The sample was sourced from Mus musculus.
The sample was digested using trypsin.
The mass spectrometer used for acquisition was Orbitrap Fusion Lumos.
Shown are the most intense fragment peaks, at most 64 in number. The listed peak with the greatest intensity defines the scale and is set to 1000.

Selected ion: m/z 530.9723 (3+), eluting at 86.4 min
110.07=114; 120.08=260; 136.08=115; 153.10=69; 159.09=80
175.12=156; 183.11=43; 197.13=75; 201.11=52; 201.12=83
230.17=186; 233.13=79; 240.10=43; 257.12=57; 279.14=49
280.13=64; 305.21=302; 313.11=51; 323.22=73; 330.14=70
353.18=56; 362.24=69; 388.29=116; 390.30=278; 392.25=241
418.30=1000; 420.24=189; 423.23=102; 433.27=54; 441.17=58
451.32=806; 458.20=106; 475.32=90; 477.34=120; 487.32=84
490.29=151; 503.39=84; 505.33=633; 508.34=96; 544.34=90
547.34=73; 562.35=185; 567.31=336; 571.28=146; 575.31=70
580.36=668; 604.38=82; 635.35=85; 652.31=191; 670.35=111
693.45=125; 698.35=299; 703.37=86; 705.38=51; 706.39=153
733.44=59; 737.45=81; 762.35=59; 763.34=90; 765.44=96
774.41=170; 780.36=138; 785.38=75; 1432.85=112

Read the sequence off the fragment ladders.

The precursor at m/z 530.9723, charge 3+, has a neutral mass of 1589.895 Da.

y ladder, starting at 19.018 for water plus a proton, read from the C-terminus:
y1 451.32: +432.30 = K(+304.21)
y2 580.36: +129.04 = E
y3 693.45: +113.09 = L/I
The last y ion falls 897.45 short of MH+, which corresponds to residues left unassigned

Here is the b series, read from the N-terminus and starting from a proton (1.007):
b ion 330.14: +329.13 = residues left unassigned
b ion 458.20: +128.06 = Q
b ion 571.28: +113.08 = L/I
b ion 670.35: +99.07 = V
b ion 785.38: +115.03 = D

b 785.38 plus y 693.45 differs from the neutral mass plus two protons by 113.08 = L/I

These singly charged ions give only part of the sequence: [329.13 Da]QLVDLLEK(tmtpro). Read L as L or I.

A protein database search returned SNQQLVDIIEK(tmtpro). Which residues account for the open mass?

Gap 329.13 -> SNQ (329.134)
Its calculated mass is 1589.895 Da, and the precursor gives 1589.895.

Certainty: 0.99
Peak assignments:
  305.21 cleaved tag
  313.11 b3-NH3
  330.14 b3
  441.17 b4-NH3
  451.32 y1
  458.20 b4
  562.35 y2-H2O
  571.28 b5
  580.36 y2
  670.35 b6
  693.45 y3
  785.38 b7